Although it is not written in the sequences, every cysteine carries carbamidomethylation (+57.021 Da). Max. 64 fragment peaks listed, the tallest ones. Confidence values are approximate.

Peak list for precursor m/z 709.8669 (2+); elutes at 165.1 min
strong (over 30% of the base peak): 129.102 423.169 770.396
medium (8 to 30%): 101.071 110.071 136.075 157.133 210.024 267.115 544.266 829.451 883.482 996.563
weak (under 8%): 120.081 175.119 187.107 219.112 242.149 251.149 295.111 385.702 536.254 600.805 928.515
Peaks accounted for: 175.119 = y1 | 770.396 = y6 | 385.702 = y6^2+ | 883.482 = y7 | 996.563 = y8 | 295.111 = b2 | 423.169 = b3 | 536.254 = b4 | 267.115 = a2 | 242.149 = internal-QI | 101.071 = immonium Q | 136.075 = immonium Y
Peptide matches:
  YMQILPPQLCR | confident, 99%
Mods: only the fixed ones
Calculated mass: 1417.7210 Da
Precursor mass error: -1.2 ppm
Intensity explained: 64%
Backbone bonds with an ion: 5 of 10
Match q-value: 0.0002
Protein: Formyltetrahydrofolate deformylase (purU-II, Q88N49)
Taxon: Pseudomonas putida
Neutral mass: 1417.719 Da
Order taken from the database: Y1-M2, P6-C10

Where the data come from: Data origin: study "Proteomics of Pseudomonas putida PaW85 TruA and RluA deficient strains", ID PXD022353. This sample is of Pseudomonas putida KT2440 origin. Conditions of this sample: strain: PaW85 (KT2440 isogenic); material: whole cells; genotype: truA deletion; medium: M9 glucose + casamino acids; time: mid-log phase. Protein digestion was performed with trypsin. Analysis was carried out on LTQ Orbitrap XL.